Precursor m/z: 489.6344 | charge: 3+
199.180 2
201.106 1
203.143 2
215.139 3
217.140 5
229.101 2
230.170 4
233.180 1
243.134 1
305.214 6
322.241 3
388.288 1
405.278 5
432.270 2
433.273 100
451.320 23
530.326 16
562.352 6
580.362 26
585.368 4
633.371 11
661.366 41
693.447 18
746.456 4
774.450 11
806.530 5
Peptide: [TMTpro]-QPMILEK[TMTpro] (prob. 0.99)
Formula: C54[13C]14H117N11[15N]4O17S; Error: -0.7 ppm; Intensity explained: 92%; Bonds covered: 6 of 6; Neutral mass: 1465.881 Da; Order not fixed by the main ion series: none
Ions assigned:
199.180 2 n/a
201.106 1 internal PM-CO
203.143 2 n/a
215.139 3 internal LE-CO
217.140 5 n/a
229.101 2 internal PM
230.170 4 n/a
233.180 1 n/a
243.134 1 internal LE
305.214 6 intact tag
322.241 3 n/a
388.288 1 n/a
405.278 5 a1
432.270 2 n/a
433.273 100 b1
451.320 23 y1
530.326 16 b2
562.352 6 y2-H2O
580.362 26 y2
585.368 4 n/a
633.371 11 a3
661.366 41 b3
693.447 18 y3
746.456 4 a4
774.450 11 b4
806.530 5 y4

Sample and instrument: Species sampled: Rattus norvegicus. Digestion was done with trypsin. MS instrument: Q Exactive HF.